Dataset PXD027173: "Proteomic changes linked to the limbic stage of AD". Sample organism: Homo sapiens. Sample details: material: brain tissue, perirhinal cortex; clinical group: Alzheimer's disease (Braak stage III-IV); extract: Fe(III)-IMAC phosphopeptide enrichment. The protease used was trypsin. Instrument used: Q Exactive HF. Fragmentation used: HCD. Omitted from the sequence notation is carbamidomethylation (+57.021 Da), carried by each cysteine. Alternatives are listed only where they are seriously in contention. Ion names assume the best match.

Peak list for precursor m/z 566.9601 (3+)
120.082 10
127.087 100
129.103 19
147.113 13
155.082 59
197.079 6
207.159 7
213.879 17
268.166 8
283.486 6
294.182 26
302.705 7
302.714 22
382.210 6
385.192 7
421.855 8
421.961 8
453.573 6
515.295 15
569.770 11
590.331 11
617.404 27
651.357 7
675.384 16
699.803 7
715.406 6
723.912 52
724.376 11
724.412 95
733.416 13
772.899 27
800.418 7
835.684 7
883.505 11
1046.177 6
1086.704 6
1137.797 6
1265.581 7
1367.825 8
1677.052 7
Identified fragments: 147.113 is y1 +K, 294.182 is y2 +F, 617.404 is y5 +PLL, 883.505 is y7 +HE, 724.376 is y12^2, 772.899 is y13^2 +P, 155.082 is b2 +GP, 129.103 is y1-H2O, 590.331 is y10-H3PO4^2, 675.384 is y12-H3PO4^2, 723.912 is y13-H3PO4^2, 127.087 is a2, 268.166 is int(PGL), 382.210 is int(PGLN), 120.082 is imm. F
Rank 1: GPPGLNS[Phospho]IHEPLLFK
Match probability: 0.99
Monoisotopic mass: 1697.8542 Da
Intensity explained: 57%
Bonds covered: 6 of 14
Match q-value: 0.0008
Observed mass: 1697.858 Da
Order not fixed by the main ion series: G1-P2, G4-I8, H9-E10, P11-L13